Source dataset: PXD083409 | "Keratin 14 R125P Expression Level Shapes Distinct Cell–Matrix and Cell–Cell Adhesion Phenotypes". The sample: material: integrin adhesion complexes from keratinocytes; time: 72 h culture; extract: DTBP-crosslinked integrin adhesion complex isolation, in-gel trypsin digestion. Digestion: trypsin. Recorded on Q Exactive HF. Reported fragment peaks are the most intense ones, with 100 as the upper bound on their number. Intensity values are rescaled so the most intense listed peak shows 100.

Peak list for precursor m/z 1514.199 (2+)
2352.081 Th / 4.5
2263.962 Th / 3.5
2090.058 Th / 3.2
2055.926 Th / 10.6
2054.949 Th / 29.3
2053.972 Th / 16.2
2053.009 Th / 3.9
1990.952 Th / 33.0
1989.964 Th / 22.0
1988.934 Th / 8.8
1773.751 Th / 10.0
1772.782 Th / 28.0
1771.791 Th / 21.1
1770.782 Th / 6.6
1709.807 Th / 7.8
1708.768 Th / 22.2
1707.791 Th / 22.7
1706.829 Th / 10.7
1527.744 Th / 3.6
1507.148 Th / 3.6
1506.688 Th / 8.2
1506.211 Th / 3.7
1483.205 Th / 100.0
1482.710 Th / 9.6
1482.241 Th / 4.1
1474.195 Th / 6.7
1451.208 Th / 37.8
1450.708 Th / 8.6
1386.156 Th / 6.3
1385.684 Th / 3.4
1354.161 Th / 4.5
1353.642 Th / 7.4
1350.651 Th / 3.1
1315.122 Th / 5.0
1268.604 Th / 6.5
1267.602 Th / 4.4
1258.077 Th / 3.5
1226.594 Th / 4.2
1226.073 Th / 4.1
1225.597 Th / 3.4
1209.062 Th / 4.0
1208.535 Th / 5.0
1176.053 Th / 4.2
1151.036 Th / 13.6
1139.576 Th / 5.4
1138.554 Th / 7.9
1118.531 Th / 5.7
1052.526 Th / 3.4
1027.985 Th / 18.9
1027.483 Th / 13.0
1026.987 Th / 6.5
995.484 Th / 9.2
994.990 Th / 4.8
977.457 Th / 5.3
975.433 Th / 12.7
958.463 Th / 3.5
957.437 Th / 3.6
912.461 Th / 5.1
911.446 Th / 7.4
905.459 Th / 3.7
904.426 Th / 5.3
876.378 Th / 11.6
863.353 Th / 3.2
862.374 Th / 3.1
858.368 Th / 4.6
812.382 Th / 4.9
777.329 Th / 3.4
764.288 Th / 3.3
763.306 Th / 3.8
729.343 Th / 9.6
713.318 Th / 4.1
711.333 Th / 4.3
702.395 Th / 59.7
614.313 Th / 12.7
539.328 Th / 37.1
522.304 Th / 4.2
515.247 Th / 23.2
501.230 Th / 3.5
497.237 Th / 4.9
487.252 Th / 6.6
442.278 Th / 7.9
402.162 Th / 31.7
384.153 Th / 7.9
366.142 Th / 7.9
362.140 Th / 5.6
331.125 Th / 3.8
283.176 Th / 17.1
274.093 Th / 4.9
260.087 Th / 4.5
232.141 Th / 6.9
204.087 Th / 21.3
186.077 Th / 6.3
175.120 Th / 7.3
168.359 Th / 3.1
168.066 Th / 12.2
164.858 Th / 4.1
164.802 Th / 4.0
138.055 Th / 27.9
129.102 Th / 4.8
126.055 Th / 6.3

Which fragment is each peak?
* 175.120 = y1 +R
* 232.141 = y2 +G
* 442.278 = y4 +PL
* 539.328 = y5 +P
* 702.395 = y6 +Y
* 1138.554 = y10
* 1267.602 = y11 +E
* 1770.782 = y15
* 1026.987 = y18^2 +PGK
* 260.087 = b3 +SGD
* 331.125 = b4 +A
* 402.162 = b5 +A
* 515.247 = b6 +I
* 614.313 = b7 +V
* 729.343 = b8 +D
* 876.378 = b9 +M[Oxidation]
* 522.304 = y5-NH3
* 384.153 = b5-H2O
* 497.237 = b6-H2O
* 711.333 = b8-H2O
* 812.382 = b9-CH4SO
* 858.368 = b9-H2O
* 911.446 = b10-CH4SO
* 957.437 = b10-H2O
* 487.252 = a6
* 283.176 = PGK internal
* 362.140 = VDM[Oxidation] internal
* 1027.483 = y18^2 iso1
* 1027.985 = y18^2 iso2
* 1268.604 = y11 iso1

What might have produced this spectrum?
SGDAAIVDM[Oxidation]VPGKPM[Oxidation]C[Carbamidomethyl]VESFSDYPPLGR - very high, 99%

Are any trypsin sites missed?
None.

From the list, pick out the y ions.
y1, y2, y4, y5, y6, y10, y11, y15 and y18.

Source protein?
Elongation factor 1-alpha 1 (EEF1A1, P68104), residues 396 to 423; it is shared, with other genes numbering 1.